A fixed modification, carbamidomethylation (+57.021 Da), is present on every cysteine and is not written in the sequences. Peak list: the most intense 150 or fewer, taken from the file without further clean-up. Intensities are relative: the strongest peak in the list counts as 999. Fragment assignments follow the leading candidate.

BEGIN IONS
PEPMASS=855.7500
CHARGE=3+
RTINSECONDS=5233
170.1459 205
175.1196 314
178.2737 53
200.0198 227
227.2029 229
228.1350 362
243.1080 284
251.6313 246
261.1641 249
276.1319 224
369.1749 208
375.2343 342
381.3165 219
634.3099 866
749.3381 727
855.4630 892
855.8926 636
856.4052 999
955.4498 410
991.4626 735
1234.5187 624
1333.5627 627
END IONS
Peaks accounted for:
* 175.12 = y1 +R
* 375.23 = y3 +VT
* 634.31 = y6 +GSD
* 749.34 = y7 +D
* 1234.52 = y11
* 276.13 = b2 +FQ
* 955.45 = b8-NH3
* 228.14 = internal VQ
* 243.11 = internal QN
What it could be: {"FQNVQNIQIFVQDNQDGSDVTR": "90%"}
Modifications: none
Molecular formula: C109H169N33O39
Mass error: +1.0 ppm
Share of listed intensity explained: 43%
Measured neutral mass: 2564.228 Da
Residues whose order the peaks leave open: F1-Q2, N3-V11, Q12-Q15, G17-D19, V20-T21

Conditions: Sample conditions: organism: Cuerna striata; material: spermatostyles (pooled from several males); extract: SDS-PAGE gel slice, in-gel tryptic digest; fraction: gel slice 3. The peptides come from proteins digested with trypsin. Spectra were acquired on Orbitrap Fusion Lumos.